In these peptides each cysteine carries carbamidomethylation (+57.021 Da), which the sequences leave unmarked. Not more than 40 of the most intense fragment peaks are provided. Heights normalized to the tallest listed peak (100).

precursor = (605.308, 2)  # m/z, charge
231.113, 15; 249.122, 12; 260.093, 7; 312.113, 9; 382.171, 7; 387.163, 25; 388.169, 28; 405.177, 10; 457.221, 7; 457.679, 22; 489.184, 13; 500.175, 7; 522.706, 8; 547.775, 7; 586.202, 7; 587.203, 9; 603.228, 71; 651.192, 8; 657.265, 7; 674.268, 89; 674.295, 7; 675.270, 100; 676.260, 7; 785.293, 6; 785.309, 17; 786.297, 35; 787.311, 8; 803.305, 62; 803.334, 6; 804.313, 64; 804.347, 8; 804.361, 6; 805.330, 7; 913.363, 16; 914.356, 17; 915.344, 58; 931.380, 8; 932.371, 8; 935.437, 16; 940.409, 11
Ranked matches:
- IRPVPEY(+79.97)QK (90%)
Mods: phosphorylation on Y7 | Share of listed intensity explained: 3% | From protein: Alkyldihydroxyacetonephosphate synthase, peroxisomal (AGPS, O00116) | Residues: 381-389 | Taxon: Homo sapiens
Interpreted peaks:
* 935.437 = b7
* 940.409 = y7

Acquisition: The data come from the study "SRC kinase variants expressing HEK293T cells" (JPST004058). Sampled organism(s): Homo sapiens. The sample: strain: HEK293T; material: cell lysate; extract: TiO2 phosphopeptide enrichment. The protease used was trypsin.